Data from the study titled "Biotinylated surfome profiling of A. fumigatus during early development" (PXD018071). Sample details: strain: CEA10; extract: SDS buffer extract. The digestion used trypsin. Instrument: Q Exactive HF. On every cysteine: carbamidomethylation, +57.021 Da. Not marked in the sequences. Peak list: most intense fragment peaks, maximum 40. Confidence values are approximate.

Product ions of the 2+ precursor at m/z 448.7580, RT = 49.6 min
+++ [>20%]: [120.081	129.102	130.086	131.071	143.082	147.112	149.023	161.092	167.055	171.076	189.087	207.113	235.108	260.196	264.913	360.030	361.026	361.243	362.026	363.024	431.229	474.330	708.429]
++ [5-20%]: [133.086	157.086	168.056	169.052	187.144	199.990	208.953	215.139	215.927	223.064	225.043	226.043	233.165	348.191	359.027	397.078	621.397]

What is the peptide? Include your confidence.
#1 STSFITLK	near certain

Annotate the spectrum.
y1 = 147.112 | y2 = 260.196 | y3 = 361.243 | y4 = 474.330 | y5 = 621.397 | y6 = 708.429 | b2 = 189.087 | y1-18 = 129.102 | y1-17 = 130.086 | b2-18 = 171.076 | a2 = 161.092 | int(SFI) = 348.191 | Imm-F = 120.081

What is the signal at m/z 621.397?
m/z 621.397 is identified as y5, representing the last 5 residues (FITLK), charge 1+.

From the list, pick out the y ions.
y1, y2, y3, y4, y5 and y6.

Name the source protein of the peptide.
Cytochrome c oxidase subunit 1 (AFUD_m0420, H9CJT0), residues 33 to 40.

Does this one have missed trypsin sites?
No site was missed.